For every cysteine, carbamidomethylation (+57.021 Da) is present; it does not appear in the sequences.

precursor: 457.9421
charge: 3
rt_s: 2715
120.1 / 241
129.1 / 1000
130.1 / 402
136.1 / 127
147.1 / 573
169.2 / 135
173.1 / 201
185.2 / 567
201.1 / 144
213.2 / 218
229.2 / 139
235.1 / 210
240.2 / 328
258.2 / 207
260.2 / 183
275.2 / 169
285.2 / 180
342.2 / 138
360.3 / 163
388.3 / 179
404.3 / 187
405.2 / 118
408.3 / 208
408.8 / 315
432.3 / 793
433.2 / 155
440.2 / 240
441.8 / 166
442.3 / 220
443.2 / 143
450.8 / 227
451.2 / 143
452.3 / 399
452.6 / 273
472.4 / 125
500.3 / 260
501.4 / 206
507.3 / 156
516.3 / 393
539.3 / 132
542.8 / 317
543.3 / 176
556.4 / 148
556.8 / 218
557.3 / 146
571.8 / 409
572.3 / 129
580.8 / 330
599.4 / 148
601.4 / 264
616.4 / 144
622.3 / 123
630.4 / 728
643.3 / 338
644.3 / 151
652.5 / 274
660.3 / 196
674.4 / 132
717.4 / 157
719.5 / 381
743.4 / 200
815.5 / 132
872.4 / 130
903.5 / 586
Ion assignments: 147.1 y1, 260.2 y2, 472.4 y4, 601.4 y5, 285.2 b2, 432.3 b3, 643.3 b5, 450.8 b7++, 500.3 b8++, 556.8 b9++, 404.3 a3, 129.1 a1 or y1-H2O, 452.3 precursor-H2O+++, 120.1 immonium F, 433.2 b3 isotope, 644.3 b5 isotope
Shortlist:
1. RQFPNKEVLIK - 99%
Molecular formula: C63H106N18O16
Theoretical neutral mass: 1370.8034 Da
Error: +0.8 ppm
Cleavages seen: 8 of 10
Protein: RNA-binding protein 6 (RBM6, P78332)
Residues: 962-972
Protein's organism: Homo sapiens
Order not shown by the fragments: R1-Q2, P4-N5

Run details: Sampled organism(s): Homo sapiens. Proteins were subjected to digestion with trypsin. Fragmentation by HCD; spectra measured on Orbitrap Fusion Lumos. Fragment tolerance: 0.5 m/z.